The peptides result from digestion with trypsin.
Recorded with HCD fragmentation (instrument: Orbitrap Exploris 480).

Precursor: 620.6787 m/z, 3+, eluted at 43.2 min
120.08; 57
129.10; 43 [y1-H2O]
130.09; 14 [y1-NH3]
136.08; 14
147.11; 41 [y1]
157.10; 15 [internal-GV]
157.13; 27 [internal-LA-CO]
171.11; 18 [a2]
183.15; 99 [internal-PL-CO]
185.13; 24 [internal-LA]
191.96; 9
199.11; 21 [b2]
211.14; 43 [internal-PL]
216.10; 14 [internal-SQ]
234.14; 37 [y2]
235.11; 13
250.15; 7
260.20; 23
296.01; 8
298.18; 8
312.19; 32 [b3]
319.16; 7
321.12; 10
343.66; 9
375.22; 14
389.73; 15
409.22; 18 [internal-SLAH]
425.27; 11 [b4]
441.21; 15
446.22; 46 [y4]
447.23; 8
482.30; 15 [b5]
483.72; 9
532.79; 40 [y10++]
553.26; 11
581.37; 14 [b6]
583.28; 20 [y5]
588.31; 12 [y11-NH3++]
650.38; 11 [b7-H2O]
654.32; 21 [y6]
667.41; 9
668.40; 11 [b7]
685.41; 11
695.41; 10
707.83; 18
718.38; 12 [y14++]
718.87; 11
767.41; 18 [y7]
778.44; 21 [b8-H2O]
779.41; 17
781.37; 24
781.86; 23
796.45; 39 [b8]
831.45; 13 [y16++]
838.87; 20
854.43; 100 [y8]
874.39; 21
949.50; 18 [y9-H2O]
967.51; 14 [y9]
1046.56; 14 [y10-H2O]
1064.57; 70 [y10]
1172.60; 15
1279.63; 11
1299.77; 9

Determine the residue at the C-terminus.
Lysine, symbol K.

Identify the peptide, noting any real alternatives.
- TPLLGVSQPISLAHPDSK - 99%

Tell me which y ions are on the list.
y1, y2, y4, y5, y6, y7, y8, y9, y10, y14 and y16.